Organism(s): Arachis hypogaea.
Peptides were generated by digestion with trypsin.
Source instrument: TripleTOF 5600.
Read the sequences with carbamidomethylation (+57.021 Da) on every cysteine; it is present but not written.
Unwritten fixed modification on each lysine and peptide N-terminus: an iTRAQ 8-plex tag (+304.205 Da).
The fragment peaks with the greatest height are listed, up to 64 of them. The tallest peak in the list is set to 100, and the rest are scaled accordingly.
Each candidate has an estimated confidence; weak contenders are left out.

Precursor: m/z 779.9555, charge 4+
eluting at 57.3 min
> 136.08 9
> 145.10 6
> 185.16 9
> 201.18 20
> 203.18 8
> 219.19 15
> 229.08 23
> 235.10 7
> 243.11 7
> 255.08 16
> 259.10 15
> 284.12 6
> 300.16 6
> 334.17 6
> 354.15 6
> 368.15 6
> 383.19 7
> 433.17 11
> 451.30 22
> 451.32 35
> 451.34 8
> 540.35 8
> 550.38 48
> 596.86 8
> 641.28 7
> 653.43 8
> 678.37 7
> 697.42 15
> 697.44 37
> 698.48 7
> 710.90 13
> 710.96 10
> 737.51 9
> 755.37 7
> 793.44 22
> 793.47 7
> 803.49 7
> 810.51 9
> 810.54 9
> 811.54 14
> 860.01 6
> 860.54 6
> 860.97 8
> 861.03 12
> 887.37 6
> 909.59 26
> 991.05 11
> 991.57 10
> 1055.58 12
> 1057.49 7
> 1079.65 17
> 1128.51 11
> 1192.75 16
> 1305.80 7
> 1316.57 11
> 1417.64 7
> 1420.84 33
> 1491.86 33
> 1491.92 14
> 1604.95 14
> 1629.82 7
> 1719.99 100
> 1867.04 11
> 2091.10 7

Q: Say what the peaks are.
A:
y1+ +K: 451.32
y2+ +V: 550.38
y3+ +F: 697.44
y4+ +I: 810.54
y5+ +V: 909.59
b1+ +K: 737.51
b4+ +LND: 1079.65
b4++: 540.35
b5+ +L: 1192.75
b6++ +L: 653.43
b7+ +D: 1420.84
b8+ +A: 1491.92
b9+ +L: 1604.95
b10+ +D: 1719.99
b11+ +F: 1867.04
b12++ +N: 991.05

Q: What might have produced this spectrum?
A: KLNDLLDALDFNQVVIFVK, very strong, 99%